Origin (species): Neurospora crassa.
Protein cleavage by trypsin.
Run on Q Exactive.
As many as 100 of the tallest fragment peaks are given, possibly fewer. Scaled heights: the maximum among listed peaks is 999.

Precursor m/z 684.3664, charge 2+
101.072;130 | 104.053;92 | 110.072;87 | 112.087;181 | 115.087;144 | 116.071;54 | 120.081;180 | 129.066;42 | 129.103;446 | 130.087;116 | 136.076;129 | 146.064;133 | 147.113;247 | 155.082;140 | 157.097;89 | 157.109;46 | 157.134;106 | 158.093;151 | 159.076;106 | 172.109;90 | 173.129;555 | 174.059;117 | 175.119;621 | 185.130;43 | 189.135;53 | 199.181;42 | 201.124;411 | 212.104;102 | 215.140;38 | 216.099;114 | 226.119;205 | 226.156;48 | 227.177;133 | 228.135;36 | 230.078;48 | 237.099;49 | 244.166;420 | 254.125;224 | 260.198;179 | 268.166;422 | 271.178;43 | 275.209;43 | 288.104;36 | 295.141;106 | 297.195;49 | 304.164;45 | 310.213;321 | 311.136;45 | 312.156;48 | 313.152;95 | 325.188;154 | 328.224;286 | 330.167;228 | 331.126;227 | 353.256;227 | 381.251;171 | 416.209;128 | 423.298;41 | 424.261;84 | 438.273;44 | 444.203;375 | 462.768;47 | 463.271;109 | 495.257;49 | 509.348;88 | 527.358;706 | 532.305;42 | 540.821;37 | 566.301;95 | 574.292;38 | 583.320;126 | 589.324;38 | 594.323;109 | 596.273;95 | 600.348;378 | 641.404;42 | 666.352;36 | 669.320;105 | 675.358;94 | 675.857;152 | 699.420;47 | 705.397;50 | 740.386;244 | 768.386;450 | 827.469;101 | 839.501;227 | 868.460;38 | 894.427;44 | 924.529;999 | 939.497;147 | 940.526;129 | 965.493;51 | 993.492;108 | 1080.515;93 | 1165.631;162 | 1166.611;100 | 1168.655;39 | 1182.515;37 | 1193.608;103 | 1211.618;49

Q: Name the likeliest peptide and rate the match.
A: [Acetyl]-MNRPGAVPQSLR
Est. probability: 0.99
Not ruled out: none in contention

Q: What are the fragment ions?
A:
immonium Q: 101.072
immonium M: 104.053
immonium R-NH3: 112.087
a1: 146.064
y1-H2O: 157.109
y1-NH3: 158.093
b1: 174.059
y1: 175.119
int PGA: 226.119
int GAV: 228.135
int AVP: 268.166
y2-NH3: 271.178
b2: 288.104
int PQS-H2O: 295.141
int PQS: 313.152
int VPQ: 325.188
a3: 416.209
b3: 444.203
y9 2+: 462.768
y10-NH3 2+: 532.305
y10 2+: 540.821
y5-NH3: 583.320
y11-NH3 2+: 589.324
y5: 600.348
b6: 669.320
precursor-H2O 2+: 675.358
precursor-NH3 2+: 675.857
y6: 699.420
a7: 740.386
b7: 768.386
y8: 827.469
y9: 924.529
b9: 993.492
b10: 1080.515
b11: 1193.608